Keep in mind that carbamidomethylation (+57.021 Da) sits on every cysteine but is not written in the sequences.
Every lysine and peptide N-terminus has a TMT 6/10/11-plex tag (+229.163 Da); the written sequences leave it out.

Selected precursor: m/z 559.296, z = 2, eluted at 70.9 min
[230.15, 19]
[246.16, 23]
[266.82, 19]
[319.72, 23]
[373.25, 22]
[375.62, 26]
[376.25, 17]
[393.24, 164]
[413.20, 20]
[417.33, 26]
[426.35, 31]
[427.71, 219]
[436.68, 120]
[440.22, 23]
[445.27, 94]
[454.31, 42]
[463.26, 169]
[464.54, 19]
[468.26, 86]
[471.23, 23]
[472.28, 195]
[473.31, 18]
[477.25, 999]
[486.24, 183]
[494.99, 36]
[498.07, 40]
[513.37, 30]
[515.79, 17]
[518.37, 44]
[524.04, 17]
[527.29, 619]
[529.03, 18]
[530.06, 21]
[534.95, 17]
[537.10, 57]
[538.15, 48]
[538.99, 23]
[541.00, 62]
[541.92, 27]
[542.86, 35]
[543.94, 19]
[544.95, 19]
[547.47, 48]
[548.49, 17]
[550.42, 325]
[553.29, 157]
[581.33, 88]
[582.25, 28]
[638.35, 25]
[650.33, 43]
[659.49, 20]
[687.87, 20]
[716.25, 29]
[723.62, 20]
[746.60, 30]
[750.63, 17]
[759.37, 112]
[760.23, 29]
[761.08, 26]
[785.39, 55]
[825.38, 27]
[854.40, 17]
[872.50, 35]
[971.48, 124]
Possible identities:
1. THIGM(ox)SVQ | high
Modified residues: oxidation on M5; Chemical formula: C44[13C]4H81N12[15N]O15S; Calculated monoisotopic mass: 1116.5800 Da; Explained intensity: 57%; Cleavages seen: 6 of 7; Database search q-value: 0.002; Peptide ends: one end was not made by the enzyme; Order not fixed by the main ion series: T1-H2
Interpreted peaks:
- y2, 246.16
- b5^2, 393.24
- b6-H2O^2, 427.71
- b6^2, 436.68
- a2, 440.22
- y4-NH3, 463.26
- b2, 468.26
- b7-H2O^2, 477.25
- b7^2, 486.24
- precursor-H2O^2, 550.42
- a3, 553.29
- b3, 581.33
- b3+i, 582.25
- b4, 638.35
- y6, 650.33
- b5, 785.39
- b6, 872.50
- b7, 971.48

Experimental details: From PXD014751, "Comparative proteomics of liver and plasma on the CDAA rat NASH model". Sample from Rattus norvegicus. Experimental condition: strain: Han Wistar (RjHan:WI); time: 12 weeks on diet; diet: CDAA and CSAA animals mixed in one TMT plex. The protein sample was treated with trypsin for digestion. Instrument and fragmentation method: Orbitrap Fusion Lumos, CID. Fragments were measured at unit resolution, so match them within 0.5 m/z.